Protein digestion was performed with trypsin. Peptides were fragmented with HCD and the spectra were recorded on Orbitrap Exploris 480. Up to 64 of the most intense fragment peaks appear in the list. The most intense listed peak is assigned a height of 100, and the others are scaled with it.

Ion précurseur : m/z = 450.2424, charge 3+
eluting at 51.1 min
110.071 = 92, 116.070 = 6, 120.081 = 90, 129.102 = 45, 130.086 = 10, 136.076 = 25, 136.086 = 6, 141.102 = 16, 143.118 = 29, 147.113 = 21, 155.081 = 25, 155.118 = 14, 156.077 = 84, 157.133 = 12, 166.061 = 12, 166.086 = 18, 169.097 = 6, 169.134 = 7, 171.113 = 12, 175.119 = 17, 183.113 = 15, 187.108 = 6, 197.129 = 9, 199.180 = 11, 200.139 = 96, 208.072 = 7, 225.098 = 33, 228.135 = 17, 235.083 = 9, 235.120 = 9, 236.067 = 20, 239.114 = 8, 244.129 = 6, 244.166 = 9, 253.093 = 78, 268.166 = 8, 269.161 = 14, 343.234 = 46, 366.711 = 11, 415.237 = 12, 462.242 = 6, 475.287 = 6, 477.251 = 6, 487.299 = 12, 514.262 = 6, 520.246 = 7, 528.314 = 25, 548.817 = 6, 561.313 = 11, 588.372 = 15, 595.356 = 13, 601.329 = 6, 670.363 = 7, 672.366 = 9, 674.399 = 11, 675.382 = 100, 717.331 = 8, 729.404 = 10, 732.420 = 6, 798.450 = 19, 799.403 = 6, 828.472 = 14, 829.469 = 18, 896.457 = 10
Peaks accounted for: 156.08 [y1], 269.16 [y2], 595.36 [y6], 732.42 [y7], 366.71 [y7^2], 829.47 [y8], 415.24 [y8^2], 548.82 [y11^2], 253.09 [b2], 520.25 [b5], 235.08 [b2-18], 225.10 [a2], 228.14 [int. GGL], 268.17 [int. PGL], 561.31 [int. PHGGLV], 110.07 [immonium H]
Call: DHPGLPHGGLVIH - 99%
Formula: C61H93N19O16; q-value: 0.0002; Measured neutral mass: 1347.705 Da; Specificity: one end was not made by the enzyme; Order not shown by the fragments: D1-H2, P3-L5, G8-V11